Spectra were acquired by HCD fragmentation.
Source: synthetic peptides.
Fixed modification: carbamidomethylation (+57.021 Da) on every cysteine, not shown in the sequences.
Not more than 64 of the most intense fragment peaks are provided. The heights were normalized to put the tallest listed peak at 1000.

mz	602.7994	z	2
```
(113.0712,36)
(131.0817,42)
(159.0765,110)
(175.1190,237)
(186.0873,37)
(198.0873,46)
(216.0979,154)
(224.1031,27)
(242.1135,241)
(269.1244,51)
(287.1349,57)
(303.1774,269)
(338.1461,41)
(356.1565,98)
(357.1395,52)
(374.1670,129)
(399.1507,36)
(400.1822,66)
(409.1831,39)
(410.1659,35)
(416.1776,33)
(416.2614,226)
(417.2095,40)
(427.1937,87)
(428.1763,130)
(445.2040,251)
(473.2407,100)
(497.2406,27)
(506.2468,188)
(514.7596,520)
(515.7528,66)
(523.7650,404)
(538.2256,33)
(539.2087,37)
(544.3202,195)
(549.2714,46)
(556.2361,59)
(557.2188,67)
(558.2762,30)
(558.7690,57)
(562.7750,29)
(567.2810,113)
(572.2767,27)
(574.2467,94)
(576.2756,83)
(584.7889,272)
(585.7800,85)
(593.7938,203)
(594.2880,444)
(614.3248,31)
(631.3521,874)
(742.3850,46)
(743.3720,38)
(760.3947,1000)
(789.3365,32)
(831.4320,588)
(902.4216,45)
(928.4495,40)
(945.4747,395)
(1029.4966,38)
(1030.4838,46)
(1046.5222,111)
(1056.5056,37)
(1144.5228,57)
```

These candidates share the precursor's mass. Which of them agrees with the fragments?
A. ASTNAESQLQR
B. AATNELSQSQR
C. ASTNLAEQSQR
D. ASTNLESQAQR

Answer: A

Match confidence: 0.99
Marked peaks: 131.0817 a2, 159.0765 b2, 175.1190 y1, 186.0873 internal-NA, 198.0873 internal-TN-H2O, 216.0979 internal-TN, 242.1135 b3-H2O, 269.1244 internal-TNA-H2O, 287.1349 internal-TNA, 303.1774 y2, 356.1565 b4-H2O, 357.1395 b4-NH3, 374.1670 b4, 416.1776 internal-TNAE, 416.2614 y3, 417.2095 a5, 427.1937 b5-H2O, 428.1763 b5-NH3, 445.2040 b5, 473.2407 y8^2+, 514.7596 y9-H2O^2+, 523.7650 y9^2+, 544.3202 y4, 556.2361 b6-H2O, 557.2188 b6-NH3, 558.2762 y10-H2O^2+, 558.7690 y10-NH3^2+, 567.2810 y10^2+, 574.2467 b6, 593.7938 p-H2O^2+, 594.2880 p-NH3^2+, 614.3248 y5-NH3, 631.3521 y5, 742.3850 y6-H2O, 743.3720 y6-NH3, 760.3947 y6, 789.3365 b8, 831.4320 y7, 902.4216 b9, 928.4495 y8-NH3, 945.4747 y8, 1029.4966 y9-NH3, 1030.4838 b10, 1046.5222 y9